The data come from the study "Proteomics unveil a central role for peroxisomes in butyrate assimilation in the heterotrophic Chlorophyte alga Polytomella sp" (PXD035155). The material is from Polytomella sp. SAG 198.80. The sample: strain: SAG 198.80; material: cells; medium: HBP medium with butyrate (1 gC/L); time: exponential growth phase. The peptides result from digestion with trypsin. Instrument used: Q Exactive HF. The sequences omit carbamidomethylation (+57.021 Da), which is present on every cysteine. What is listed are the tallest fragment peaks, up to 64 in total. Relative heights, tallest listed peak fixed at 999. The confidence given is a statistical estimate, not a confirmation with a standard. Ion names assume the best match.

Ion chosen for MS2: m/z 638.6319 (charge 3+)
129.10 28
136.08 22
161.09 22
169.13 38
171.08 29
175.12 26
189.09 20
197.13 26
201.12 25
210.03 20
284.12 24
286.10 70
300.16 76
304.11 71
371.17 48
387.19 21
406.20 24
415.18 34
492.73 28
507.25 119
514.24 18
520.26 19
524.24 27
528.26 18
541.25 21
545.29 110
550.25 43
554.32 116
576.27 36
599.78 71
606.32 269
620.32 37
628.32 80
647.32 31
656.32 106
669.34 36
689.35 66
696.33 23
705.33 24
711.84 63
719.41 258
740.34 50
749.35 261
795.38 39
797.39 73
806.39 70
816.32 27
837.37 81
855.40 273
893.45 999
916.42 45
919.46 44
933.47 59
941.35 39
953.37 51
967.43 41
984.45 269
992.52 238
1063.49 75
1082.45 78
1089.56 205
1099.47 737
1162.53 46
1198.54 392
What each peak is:
129.10 y1-H2O
161.09 a2
171.08 b2-H2O
189.09 b2
286.10 b3-H2O
300.16 internal LGE
304.11 b3
415.18 internal DLGE
492.73 y8(2+)
550.25 y9(2+)
554.32 y4
599.78 y10(2+)
647.32 y11-H2O(2+)
656.32 y11(2+)
669.34 y5
711.84 y12-H2O(2+)
740.34 y13-H2O(2+)
749.35 y13(2+)
797.39 b8-H2O
855.40 y7
967.43 y8-NH3
984.45 y8
1082.45 y9-NH3
1099.47 y9
1198.54 y10
ID: STDLGELVDEGEDNRHK - near certain
Formula: C77H124N24O33 | Theoretical neutral mass: 1912.8763 Da | Mass error: -1.2 ppm | Bonds covered: 10 of 16 | Protein: UspA domain-containing protein (PPAR00522_LOCUS14004, A0A7S0VC41) | Precursor neutral mass: 1912.874 Da | Cleavage: one end was not made by the enzyme